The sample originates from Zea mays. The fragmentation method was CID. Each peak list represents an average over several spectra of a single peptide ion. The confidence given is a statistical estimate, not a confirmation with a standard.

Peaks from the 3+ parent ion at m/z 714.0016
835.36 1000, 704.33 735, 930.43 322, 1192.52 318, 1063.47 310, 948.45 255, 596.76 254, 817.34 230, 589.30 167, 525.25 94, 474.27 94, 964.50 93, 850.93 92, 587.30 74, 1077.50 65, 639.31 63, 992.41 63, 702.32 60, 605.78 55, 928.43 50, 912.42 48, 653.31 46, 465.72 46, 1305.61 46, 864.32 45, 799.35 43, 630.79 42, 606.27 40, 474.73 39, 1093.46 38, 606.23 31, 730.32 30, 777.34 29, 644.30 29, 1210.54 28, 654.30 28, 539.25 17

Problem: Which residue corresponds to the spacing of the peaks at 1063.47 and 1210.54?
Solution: With a residue mass of 147.07, phenylalanine (F) matches the gap of 147.07.

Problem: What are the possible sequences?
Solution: VTKEEN(deam)DLFDIMDDWLR
Reliability: high

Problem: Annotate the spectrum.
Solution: {"y3+": 474.27, "y4+": 589.30, "y5+": 704.33, "y6+": 835.36, "y7+": 948.45, "y7++": 474.73, "y8+": 1063.47, "y9+": 1210.54, "y9++": 605.78, "y12++": 777.34, "b5+": 587.30, "b6+": 702.32, "b7+": 817.34, "b8+": 930.43, "b8++": 465.72, "b9+": 1077.50, "b9++": 539.25, "b10+": 1192.52, "b10++": 596.76, "b11+": 1305.61, "b11++": 653.31, "b8-H2O+": 912.42, "b11-H2O++": 644.30, "y9++ isotope": 606.27}

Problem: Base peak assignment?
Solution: The identity of the m/z 835.36 peak is y6+: the last 6 residues (MDDWLR), charge 1+.

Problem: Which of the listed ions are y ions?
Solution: y3, y4, y5, y6, y7, y8, y9 and y12.